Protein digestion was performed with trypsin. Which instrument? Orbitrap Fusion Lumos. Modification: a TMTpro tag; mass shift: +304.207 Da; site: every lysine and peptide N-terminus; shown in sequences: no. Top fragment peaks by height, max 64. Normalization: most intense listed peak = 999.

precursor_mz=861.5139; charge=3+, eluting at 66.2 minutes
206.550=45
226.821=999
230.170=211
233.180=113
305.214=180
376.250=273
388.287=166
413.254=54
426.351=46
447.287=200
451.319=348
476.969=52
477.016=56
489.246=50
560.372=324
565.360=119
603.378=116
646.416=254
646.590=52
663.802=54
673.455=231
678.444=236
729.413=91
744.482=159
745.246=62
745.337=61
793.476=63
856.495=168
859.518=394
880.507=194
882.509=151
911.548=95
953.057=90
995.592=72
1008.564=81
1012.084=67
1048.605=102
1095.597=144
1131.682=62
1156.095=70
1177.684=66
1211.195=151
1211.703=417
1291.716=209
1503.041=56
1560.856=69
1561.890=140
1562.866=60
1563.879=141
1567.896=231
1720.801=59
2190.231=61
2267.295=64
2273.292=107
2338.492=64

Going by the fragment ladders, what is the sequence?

Precursor neutral mass is 2581.520 Da (m/z 861.5139, charge state 3+).

Stepping through the y ions from the C-terminus, beginning from water plus a proton (19.018):
y1 451.319: +432.301 = K(+304.21)
y2 565.360: +114.041 = N
y3 678.444: +113.084 = L/I
y4 793.476: +115.032 = D
y5 880.507: +87.031 = S
y6 1008.564: +128.057 = Q
y7 1095.597: +87.033 = S
y9 1291.716: +196.119 = possibly P + V
From the last y ion to the whole peptide (MH+): 1290.81 = a gap of unknown composition

The b series is read from the N-terminus and starts from a proton (1.007):
b1 376.250: +375.243 = A with the terminal +304.21
b2 447.287: +71.037 = A
b3 560.372: +113.085 = L/I
b4 673.455: +113.083 = L/I
b? 859.518: +186.063 = possibly W, or A + D, or E + G

Across the two ladders, b 859.518 to the complement of y 1291.716: 432.30 = K(+304.21)

Partial sequence: AALL(186.063 Da)K(196.119 Da)SQSDLNK. L = Leu or Ile.

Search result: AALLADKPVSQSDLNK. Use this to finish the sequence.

- AD: calculated 186.064, observed 186.063
- PV: calculated 196.121, observed 196.119
The whole peptide comes to 2581.526 Da, against 2581.520 measured.

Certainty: secure, 99%
Annotated peaks: y1 451.32 | y2 565.36 | y3 678.44 | y4 793.48 | y5 880.51 | y6 1008.56 | y7 1095.60 | y9 1291.72 | y13^2+ 1012.08 | b1 376.25 | b2 447.29 | b3 560.37 | b4 673.46 | b6 859.52 | b7^2+ 646.42 | b13^2+ 953.06 | whole tag 305.21